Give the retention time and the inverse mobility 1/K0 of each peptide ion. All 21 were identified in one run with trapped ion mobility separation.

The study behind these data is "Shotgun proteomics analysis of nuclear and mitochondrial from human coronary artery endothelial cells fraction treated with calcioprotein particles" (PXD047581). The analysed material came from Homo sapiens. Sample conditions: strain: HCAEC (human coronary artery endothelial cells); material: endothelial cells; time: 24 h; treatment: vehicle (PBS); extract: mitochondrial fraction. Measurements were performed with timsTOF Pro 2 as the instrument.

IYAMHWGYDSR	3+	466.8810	24.2	0.792
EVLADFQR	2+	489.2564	20.7	0.833
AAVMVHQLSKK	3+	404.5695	8.5	0.684
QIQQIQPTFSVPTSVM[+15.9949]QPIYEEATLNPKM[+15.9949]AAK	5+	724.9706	50.2	0.939
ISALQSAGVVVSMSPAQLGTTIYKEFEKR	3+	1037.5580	50.4	1.152
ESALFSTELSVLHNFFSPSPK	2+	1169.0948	52.2	1.380
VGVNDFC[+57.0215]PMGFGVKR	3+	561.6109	33.5	0.846
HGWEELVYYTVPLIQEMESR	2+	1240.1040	52.5	1.300
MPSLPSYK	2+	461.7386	22.5	0.793
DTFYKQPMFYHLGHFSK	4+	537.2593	30.3	0.808
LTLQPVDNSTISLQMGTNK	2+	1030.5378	38.8	1.209
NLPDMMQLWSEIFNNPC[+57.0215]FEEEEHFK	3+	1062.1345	53.6	1.038
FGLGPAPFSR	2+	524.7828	32.6	0.830
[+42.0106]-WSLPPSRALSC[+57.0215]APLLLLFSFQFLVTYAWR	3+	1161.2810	54.6	1.148
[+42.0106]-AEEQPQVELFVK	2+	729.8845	41.7	0.995
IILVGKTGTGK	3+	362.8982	22.7	0.753
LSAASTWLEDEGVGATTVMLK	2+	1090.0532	46.4	1.235
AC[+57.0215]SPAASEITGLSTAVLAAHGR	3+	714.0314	38.2	1.003
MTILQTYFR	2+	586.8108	38.5	0.892
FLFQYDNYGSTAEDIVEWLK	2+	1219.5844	52.7	1.296
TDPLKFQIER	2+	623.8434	24.2	0.925